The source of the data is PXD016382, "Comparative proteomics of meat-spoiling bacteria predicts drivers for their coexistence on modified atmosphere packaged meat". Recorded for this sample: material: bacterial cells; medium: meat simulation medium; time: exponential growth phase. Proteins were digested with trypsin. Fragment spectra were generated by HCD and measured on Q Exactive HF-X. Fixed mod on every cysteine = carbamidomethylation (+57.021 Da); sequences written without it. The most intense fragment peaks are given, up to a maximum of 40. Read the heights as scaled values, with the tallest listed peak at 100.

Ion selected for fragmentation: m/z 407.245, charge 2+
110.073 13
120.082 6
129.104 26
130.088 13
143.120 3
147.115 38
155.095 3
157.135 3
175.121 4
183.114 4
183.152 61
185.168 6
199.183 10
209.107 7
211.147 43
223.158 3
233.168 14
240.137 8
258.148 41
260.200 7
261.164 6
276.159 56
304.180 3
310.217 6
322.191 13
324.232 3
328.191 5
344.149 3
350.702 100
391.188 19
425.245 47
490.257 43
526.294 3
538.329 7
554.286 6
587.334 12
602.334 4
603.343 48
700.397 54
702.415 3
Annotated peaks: y1 = 147.115 | y2 = 276.159 | y3 = 391.188 | y4 = 490.257 | y5 = 603.343 | y6 = 700.397 | y6²⁺ = 350.702 | b2 = 211.147 | b3 = 324.232 | b5 = 538.329 | y1-H2O = 129.104 | y1-NH3 = 130.088 | y2-H2O = 258.148 | a2 = 183.152 | int PIV = 310.217 | int IVD = 328.191 | int VDE = 344.149 | int PIVD = 425.245 | int PIVDE = 554.286
Leading candidate: LPIVDEK, probability 99%
Mods: none
Chemical formula: C37H64N8O12
Calculated mass: 812.4644 Da
Share of listed intensity explained: 82%
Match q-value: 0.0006
Stretches of unproven order: none